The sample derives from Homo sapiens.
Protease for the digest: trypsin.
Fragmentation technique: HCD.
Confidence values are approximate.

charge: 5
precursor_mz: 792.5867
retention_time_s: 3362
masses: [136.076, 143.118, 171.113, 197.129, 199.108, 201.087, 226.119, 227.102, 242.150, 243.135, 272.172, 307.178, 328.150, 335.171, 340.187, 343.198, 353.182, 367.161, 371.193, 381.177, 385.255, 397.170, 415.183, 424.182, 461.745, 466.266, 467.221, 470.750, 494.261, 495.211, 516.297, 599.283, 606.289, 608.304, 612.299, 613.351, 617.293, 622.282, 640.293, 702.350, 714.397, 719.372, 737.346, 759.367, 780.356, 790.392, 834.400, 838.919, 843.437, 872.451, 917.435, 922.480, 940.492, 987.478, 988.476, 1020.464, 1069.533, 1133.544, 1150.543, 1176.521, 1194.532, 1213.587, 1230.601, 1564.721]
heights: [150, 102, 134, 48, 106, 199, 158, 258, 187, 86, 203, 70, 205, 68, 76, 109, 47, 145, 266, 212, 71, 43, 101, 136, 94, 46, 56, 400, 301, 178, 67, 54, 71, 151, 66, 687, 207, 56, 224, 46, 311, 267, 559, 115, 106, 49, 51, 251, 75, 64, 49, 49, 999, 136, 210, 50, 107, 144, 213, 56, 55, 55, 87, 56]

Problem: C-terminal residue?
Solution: That is arginine (R).

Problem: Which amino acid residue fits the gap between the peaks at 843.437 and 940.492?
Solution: Gap: 97.055 | Match: proline (P) | Residue mass: 97.053

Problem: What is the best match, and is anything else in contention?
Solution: GLAEPGSFLDYPSTEPQPGPELPPGDGALEPETPMLPR
Conf.: very strong
Other possibilities: n/a

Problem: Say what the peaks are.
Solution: 272.172 (y2+), 385.255 (y3+), 516.297 (y4+), 613.351 (y5+), 307.178 (y5++), 714.397 (y6+), 843.437 (y7+), 940.492 (y8+), 470.750 (y8++), 1069.533 (y9+), 790.392 (y15++), 838.919 (y16++), 171.113 (b2+), 242.150 (b3+), 371.193 (b4+), 612.299 (b7+), 759.367 (b8+), 872.451 (b9+), 987.478 (b10+), 1150.543 (b11+), 1564.721 (b15+), 922.480 (y8-H2O+), 461.745 (y8-H2O++), 353.182 (b4-H2O+), 143.118 (a2+), 343.198 (a4+), 199.108 (TP internal), 201.087 (AE internal), 226.119 (PQ internal), 227.102 (EP internal), 243.135 (EL internal), 328.150 (TEP internal), 340.187 (PEL internal), 367.161 (PPGD internal), 381.177 (PGPE internal), 415.183 (PSTE internal), 424.182 (PPGDG internal), 494.261 (PGPEL internal), 606.289 (PQPGPE internal), 617.293 (PGSFLD internal), 640.293 (PSTEPQ internal), 136.076 (Imm-Y)

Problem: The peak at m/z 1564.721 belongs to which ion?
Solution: Assignment for m/z 1564.721: b15+, i.e. the first 15 residues (GLAEPGSFLDYPSTE), charge 1+.

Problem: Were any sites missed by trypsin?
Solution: None were missed.

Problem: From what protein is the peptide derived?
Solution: Reticulon-1 (RTN1, Q16799), residues 515 to 552.